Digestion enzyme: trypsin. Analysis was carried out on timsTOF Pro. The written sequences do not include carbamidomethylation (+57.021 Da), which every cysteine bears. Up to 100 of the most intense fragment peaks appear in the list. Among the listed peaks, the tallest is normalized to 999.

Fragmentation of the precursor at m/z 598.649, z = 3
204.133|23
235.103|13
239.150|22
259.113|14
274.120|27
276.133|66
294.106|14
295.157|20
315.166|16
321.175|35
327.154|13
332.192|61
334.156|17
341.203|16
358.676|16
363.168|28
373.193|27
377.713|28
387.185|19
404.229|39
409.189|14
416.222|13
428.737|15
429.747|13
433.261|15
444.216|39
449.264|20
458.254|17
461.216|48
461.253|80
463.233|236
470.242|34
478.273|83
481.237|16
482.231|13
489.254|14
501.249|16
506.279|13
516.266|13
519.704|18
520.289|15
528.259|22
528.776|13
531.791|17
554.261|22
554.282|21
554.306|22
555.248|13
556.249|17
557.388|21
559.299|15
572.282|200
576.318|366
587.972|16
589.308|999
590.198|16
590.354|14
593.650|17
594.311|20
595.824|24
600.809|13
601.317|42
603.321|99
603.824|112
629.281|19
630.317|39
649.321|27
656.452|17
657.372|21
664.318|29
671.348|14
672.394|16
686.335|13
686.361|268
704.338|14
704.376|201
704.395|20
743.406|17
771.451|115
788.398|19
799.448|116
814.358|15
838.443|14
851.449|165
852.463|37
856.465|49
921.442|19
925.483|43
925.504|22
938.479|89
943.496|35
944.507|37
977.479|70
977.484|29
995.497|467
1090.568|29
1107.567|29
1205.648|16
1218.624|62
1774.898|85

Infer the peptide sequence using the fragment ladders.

A neutral mass of 1792.925 Da follows from the precursor at m/z 598.649 with charge 3+.

Take water plus a proton (19.018) as the start and read the y series from the C-terminus:
y2 204.133: +185.115 = a gap that may be G + K (this step gives no order)
y3 332.192: +128.059 = Q
y4 463.233: +131.041 = M
y5 576.318: +113.085 = L/I
y6 704.376: +128.058 = Q
y7 851.449: +147.073 = F
y8 938.479: +87.030 = S
y9 995.497: +57.018 = G
y11 1205.648: +210.151 = a gap that may be L/I + P (this step gives no order)
From the last y ion to the intact peptide (MH+): 588.28 = an open gap

b series, read from the N-terminus, starting from a proton (1.007):
b(n) 404.229: +403.222 = an open gap
b(n) 461.253: +57.024 = G
b(n) 589.308: +128.055 = Q
b(n) 686.361: +97.053 = P
b(n) 799.448: +113.087 = L/I
b(n) 856.465: +57.017 = G
b(n) 943.496: +87.031 = S
b(n) 1090.568: +147.072 = F
b(n) 1218.624: +128.056 = Q

Result: [403.222]GQPLGSFQLMQ[185.115], incomplete where a mass is shown. L is written for L/I.

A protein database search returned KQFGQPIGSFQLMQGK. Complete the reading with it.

KQF accounts for the 403.222 gap (calc. 403.222).
GK accounts for the 185.115 gap (calc. 185.116).
Its calculated mass is 1792.929 Da, and the precursor gives 1792.925.

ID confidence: very high, 99%
Labelled peaks:
- 589.308: b5+
- 995.497: y9+
- 576.318: y5+
- 686.361: b6+
- 463.233: y4+
- 704.376: y6+
- 572.282: b5-NH3+
- 851.449: y7+
- 799.448: b7+
- 771.451: a7+
- 603.824: y11++ isotope
- 603.321: y11++
- 938.479: y8+
- 461.253: b4+
- 276.133: int(QF)
- 1218.624: b11+
- 332.192: y3+
- 856.465: b8+
- 461.216: int(QFGQ)
- 925.483: b9-H2O+
- 404.229: b3+
- 944.507: b9+ isotope
- 943.496: b9+
- 977.484: y9-H2O+
- 1090.568: b10+
- 363.168: int(SFQ)
- 373.193: int(QLM)
- 204.133: y2+
- 239.150: b2-H2O+
- 295.157: b5++
- 594.311: y11-H2O++
- 921.442: y8-NH3+
- 315.166: y3-NH3+
- 501.249: int(QLMQ)
- 1205.648: y11+
- 428.737: b8++
- 489.254: y9-H2O++
- 600.809: b11-H2O++